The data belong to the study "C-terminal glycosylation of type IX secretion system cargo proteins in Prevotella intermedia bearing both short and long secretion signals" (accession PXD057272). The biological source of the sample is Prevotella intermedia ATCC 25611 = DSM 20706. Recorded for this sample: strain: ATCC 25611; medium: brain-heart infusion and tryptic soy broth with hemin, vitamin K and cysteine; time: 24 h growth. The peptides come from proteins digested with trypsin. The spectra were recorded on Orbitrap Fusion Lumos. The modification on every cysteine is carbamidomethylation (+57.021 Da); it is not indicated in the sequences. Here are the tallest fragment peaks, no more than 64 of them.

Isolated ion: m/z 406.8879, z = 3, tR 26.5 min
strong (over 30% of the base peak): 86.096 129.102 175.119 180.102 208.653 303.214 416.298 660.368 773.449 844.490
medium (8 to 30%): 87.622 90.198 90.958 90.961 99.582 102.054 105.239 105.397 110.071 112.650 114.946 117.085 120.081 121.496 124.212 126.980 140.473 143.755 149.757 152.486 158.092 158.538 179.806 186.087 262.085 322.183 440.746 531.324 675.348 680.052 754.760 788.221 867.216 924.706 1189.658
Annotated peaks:
175.119 y1
303.214 y2
416.298 y3
208.653 y3++
531.324 y4
660.368 y5
773.449 y6
844.490 y7
158.092 y1-NH3
186.087 int(NA)
262.085 int(M(ox)N)
86.096 imm. L/I
102.054 imm. E
Ranked matches:
- LM(ox)NAIEDLKR, very strong
Formula: C51H91N15O17S; Precursor error: -1.6 ppm; Intensity explained: 49%; Bonds covered: 7 of 9; Source protein: Cysteine--tRNA ligase (cysS, A0A2D3LIE1); Measured neutral mass: 1217.642 Da